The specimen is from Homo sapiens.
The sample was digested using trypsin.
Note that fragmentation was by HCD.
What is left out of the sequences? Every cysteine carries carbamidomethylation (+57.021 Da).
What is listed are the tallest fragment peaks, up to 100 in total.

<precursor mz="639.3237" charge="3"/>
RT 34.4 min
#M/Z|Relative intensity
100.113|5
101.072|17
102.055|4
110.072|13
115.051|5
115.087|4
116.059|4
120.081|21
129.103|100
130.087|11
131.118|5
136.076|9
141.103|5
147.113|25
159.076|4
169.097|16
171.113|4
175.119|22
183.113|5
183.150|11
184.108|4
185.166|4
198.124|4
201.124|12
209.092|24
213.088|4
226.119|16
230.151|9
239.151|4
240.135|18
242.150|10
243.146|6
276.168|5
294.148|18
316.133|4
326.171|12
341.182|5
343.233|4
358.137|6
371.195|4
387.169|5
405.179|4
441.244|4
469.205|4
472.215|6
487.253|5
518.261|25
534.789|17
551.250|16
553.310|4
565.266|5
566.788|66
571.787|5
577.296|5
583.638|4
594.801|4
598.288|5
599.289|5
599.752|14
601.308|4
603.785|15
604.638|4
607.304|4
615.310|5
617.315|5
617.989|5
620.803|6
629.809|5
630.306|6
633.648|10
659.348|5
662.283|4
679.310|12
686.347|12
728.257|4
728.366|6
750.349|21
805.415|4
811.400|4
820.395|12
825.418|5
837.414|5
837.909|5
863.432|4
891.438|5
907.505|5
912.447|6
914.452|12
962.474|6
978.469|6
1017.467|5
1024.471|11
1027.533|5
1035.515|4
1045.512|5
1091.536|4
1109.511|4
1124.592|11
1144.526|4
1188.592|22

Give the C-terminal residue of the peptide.
Lysine, i.e. K.

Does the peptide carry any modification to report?
Yes. Present: oxidation on M16.

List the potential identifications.
NKNDQKPLDLAQGAEM[Oxidation]K [99%]

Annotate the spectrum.
129.10 (y1-H2O), 518.26 (b9-H2O++), 147.11 (y1), 1188.59 (y11), 750.35 (y7), 294.15 (y2), 101.07 (immonium Q), 551.25 (y5), 226.12 (b2-NH3), 686.35 (y7-CH4SO), 326.17 (int PLD), 679.31 (y6), 1124.59 (y11-CH4SO), 130.09 (y1-NH3), 633.65 (precursor-NH3+++), 230.15 (y2-CH4SO), 243.15 (b2), 358.14 (int NDQ), 472.22 (b4), 728.37 (b6), 837.91 (y15++ isotope), 615.31 (y6-CH4SO), 617.99 (precursor-CH4SO+++), 487.25 (y5-CH4SO), 837.41 (y15++), 825.42 (b7), 594.80 (y11++), 1035.52 (b9-H2O), 102.06 (immonium E), 863.43 (y8), 405.18 (y3-H2O), 805.42 (y15-CH4SO++), 662.28 (y6-NH3), 1091.54 (y10), 601.31 (y16+++)